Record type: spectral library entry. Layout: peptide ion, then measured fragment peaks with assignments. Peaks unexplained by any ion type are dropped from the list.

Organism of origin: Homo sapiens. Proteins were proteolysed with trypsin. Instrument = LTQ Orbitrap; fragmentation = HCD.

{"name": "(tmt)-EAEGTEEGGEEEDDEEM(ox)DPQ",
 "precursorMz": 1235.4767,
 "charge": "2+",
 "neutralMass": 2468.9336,
 "msms": [[147.076, 19, "y1+"], [185.092, 2, "internal DP-CO"], [213.087, 2, "internal DP"], [227.102, 9, "y2-NH3+"], [230.170, 2, "cleaved tag"], [244.129, 100, "y2+"], [341.146, 2, "y3-H2O+"], [342.130, 1, "y3-NH3+"], [359.156, 13, "y3+"], [359.212, 6, "b1+"], [430.250, 6, "b2+"], [531.295, 2, "a3+"], [559.291, 9, "b3+"], [616.314, 2, "b4+"], [717.363, 8, "b5+"], [818.410, 6, "a6+"], [828.388, 2, "b6-H2O+"], [846.400, 10, "b6+"], [947.452, 4, "a7+"], [975.446, 15, "b7+"], [1032.474, 6, "b8+"], [1089.481, 4, "b9+"], [1218.531, 9, "b10+"], [1347.571, 5, "b11+"], [1476.623, 2, "b12+"]]}
Assignment confidence: 0.99

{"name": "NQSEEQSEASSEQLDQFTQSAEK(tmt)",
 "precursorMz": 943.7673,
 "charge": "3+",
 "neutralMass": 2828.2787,
 "msms": [[101.071, 9, "imm Q"], [102.055, 4, "imm E"], [120.081, 9, "imm F"], [198.087, 6, "internal QS-H2O"], [199.071, 7, "internal SE-H2O"], [216.098, 5, "internal QS"], [217.082, 11, "internal SE"], [226.082, 15, "b2-NH3+"], [230.113, 8, "internal TQ"], [230.170, 20, "cleaved tag"], [240.098, 10, "internal EQ-H2O"], [243.109, 32, "b2+"], [244.093, 15, "internal DQ"], [258.109, 9, "internal EQ"], [288.119, 4, "internal SEA"], [312.130, 6, "b3-H2O+"], [327.129, 8, "internal QSE-H2O"], [328.113, 4, "internal SEE-H2O"], [330.141, 6, "b3+"], [345.139, 10, "internal QSE"], [346.121, 4, "internal SEE"], [357.176, 12, "internal QLD"], [376.275, 56, "y1+"], [387.221, 7, "y5-H2O++"], [441.172, 10, "b4-H2O+"], [459.182, 7, "b4+"], [474.181, 7, "internal QSEE"], [487.309, 6, "y2-H2O+"], [505.318, 59, "y2+"], [576.355, 60, "y3+"], [588.224, 12, "b5+"], [645.376, 7, "y4-H2O+"], [663.386, 100, "y4+"], [699.256, 4, "b6-NH3+"], [716.280, 9, "b6+"], [773.435, 9, "y5-H2O+"], [774.420, 19, "y5-NH3+"], [785.300, 4, "b7-H2O+"], [786.286, 4, "b7-NH3+"], [791.445, 38, "y5+"], [803.315, 4, "b7+"], [874.483, 7, "y6-H2O+"], [892.492, 64, "y6+"], [914.348, 5, "b8-H2O+"], [915.338, 5, "b8-NH3+"], [932.355, 6, "b8+"], [986.373, 6, "b9-NH3+"], [1003.395, 6, "b9+"], [1021.548, 5, "y7-H2O+"], [1039.560, 25, "y7+"], [1150.593, 6, "y8-NH3+"], [1167.620, 7, "y8+"], [1282.644, 14, "y9+"]]}
Assignment confidence: 0.99